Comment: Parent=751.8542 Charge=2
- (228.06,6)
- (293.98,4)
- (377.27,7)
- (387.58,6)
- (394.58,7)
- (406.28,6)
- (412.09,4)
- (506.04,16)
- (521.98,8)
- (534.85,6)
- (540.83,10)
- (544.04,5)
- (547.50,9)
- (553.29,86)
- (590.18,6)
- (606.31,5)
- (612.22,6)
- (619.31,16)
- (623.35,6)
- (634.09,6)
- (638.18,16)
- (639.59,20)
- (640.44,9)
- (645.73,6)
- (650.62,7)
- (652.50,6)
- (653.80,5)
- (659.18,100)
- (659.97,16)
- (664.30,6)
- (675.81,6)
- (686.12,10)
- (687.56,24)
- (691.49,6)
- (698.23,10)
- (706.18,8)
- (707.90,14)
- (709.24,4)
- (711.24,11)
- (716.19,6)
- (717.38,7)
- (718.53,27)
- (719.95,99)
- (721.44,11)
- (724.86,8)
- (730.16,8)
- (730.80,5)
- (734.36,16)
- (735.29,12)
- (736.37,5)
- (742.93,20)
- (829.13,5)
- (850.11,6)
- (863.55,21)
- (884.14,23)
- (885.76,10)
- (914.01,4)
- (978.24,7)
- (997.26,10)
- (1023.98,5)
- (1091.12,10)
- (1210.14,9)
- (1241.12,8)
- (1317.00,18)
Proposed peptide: ANPENC(cam)VVIEDSR
Reliability: 99%
Competing matches: none in contention
Mods: carbamidomethylation on C6 | Formula: C60H99N19O24S | Calculated monoisotopic mass: 1501.6831 Da | Error: +7.1 ppm | Explained intensity: 25% | Cleavages seen: 6 of 12 | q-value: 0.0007 | Taxon: Trichococcus patagoniensis | Observed mass: 1501.694 Da | Residues whose order the peaks leave open: P3-E4, N5-C6, E10-R13
Interpreted peaks: b4 = 412.09; y4 = 506.04; y5 = 619.31; y11++ = 659.18; b6 = 686.12; y12++ = 716.19; p-H2O++ = 742.93; b8 = 884.14; b9 = 997.26; y9 = 1091.12

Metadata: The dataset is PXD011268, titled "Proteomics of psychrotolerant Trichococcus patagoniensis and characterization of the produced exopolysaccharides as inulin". Source species: Trichococcus patagoniensis. Sample details: strain: DSM 18806T; material: cells; treatment: growth at 0 °C; extract: French press lysate, in-gel tryptic digest; fraction: gel slice d. The peptides come from proteins digested with trypsin. The measurements used LTQ Orbitrap as the mass spectrometer and CID for fragmentation. The fragment scans are low resolution (about ±0.5 m/z).